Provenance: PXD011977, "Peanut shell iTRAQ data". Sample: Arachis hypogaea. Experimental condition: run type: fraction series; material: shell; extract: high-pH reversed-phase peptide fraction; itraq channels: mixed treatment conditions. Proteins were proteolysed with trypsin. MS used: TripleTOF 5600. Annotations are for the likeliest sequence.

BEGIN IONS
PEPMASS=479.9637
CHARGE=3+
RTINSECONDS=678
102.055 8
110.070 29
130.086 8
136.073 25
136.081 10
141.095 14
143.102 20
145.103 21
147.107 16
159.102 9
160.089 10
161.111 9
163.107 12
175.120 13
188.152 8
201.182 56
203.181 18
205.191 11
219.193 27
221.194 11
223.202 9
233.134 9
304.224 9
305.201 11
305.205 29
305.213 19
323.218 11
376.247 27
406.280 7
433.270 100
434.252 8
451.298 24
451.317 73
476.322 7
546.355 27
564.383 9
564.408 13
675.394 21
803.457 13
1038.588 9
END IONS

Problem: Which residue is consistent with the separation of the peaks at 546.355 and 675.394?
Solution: Gap: 129.039 | Match: glutamate (E) | Residue mass: 129.043

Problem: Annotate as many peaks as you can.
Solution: {"102.06": "imm. E", "305.21": "tag ion", "433.27": "b(1)", "451.32": "y(1)", "546.36": "b(2)", "564.41": "y(2)", "675.39": "b(3)", "803.46": "b(5)"}

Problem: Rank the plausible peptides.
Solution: [+304.2054]-QIEAGALK[+304.2054]
Match probability: 99%